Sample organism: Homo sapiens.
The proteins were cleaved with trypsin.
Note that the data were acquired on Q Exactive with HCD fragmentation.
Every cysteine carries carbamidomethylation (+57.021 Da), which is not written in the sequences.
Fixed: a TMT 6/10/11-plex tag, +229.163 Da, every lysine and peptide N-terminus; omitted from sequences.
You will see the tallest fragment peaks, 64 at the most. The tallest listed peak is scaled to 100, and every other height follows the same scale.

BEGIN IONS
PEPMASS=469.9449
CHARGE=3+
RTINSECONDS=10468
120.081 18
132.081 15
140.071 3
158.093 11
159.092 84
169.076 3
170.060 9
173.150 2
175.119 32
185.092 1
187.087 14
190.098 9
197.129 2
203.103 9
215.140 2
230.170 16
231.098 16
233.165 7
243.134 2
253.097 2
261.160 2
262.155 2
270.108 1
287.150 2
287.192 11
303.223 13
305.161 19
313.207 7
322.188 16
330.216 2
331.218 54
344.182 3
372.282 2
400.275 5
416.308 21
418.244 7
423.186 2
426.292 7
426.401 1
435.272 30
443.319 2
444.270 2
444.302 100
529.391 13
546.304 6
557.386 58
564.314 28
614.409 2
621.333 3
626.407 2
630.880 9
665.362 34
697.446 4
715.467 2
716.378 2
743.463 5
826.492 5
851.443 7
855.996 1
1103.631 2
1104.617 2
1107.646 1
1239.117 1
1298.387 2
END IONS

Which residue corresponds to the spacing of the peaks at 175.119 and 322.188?
The residue mass of phenylalanine (F) is 147.068, which matches the gap of 147.069.

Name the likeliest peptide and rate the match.
TLLWTELFR
Confidence in the match: firm, 99%
Not ruled out: none close

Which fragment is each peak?
175.12 = y1+, 322.19 = y2+, 435.27 = y3+, 564.31 = y4+, 665.36 = y5+, 851.44 = y6+, 331.22 = b1+, 444.30 = b2+, 557.39 = b3+, 743.46 = b4+, 158.09 = y1-NH3+, 305.16 = y2-NH3+, 418.24 = y3-NH3+, 546.30 = y4-H2O+, 426.29 = b2-H2O+, 303.22 = a1+, 416.31 = a2+, 529.39 = a3+, 715.47 = a4+, 203.10 = TE-CO internal, 215.14 = EL-CO internal, 231.10 = TE internal, 233.17 = LF-CO internal, 243.13 = EL internal, 261.16 = LF internal, 344.18 = TEL internal, 120.08 = immonium F, 159.09 = immonium W, 230.17 = tag ion

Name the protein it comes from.
NADH dehydrogenase [ubiquinone] iron-sulfur protein 8, mitochondrial (NDUFS8, O00217), residues 58 to 66.